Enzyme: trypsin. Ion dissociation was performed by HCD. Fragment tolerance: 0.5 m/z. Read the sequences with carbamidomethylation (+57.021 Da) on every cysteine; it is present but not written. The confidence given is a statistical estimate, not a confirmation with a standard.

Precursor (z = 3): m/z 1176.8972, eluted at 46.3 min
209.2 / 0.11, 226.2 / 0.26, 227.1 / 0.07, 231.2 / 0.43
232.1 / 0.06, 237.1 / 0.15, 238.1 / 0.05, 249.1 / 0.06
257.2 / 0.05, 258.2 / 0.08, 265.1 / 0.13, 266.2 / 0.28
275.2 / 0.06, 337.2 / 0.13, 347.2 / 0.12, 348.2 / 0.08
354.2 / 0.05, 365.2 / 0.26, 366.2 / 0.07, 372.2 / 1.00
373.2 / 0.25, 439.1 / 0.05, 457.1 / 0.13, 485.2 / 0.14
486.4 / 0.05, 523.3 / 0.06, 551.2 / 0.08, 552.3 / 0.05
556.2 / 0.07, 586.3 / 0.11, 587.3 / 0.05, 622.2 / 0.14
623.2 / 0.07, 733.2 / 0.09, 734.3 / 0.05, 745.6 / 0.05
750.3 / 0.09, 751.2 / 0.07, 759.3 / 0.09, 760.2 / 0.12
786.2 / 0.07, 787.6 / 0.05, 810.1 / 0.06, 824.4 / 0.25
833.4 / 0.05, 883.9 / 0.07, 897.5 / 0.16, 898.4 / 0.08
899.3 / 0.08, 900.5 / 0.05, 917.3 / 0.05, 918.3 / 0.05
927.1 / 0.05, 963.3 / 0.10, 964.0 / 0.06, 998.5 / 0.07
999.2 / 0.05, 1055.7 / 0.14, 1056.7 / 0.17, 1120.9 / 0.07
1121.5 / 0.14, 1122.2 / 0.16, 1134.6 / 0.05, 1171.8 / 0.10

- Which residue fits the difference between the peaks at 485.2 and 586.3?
  gap=101.1; residue=threonine (T); residue mass=101.0

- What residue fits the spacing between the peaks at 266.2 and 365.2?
  gap=99.0; residue=valine (V); residue mass=99.1

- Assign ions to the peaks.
  y2 +QK	275.2
y3 +P	372.2
y4 +L	485.2
y5 +T	586.3
b2 +KH	266.2
b3 +V	365.2
b4 +W	551.2
b5 +A	622.2
b7 +GA	750.3
b16++	824.4
b17++ +F	897.5
b18++ +M	963.3
b19++ +A	998.5
b21++ +NM	1121.5
y2-H2O	257.2
y3-H2O	354.2
b2-NH3	249.1
b3-H2O	347.2
a3	337.2
y6 or b7-NH3	733.2
b20++ or y29+++	1055.7
b3 iso1	366.2
y3 iso1	373.2
y4 iso1	486.4
y5 iso1	587.3
b5 iso1	623.2

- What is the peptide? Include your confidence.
  KHVWAGAGSVNESGHEFMANMPTEEVFTLPQK [near certain, 99%]

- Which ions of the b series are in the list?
  b2, b3, b4, b5, b7, b16, b17, b18, b19 and b21.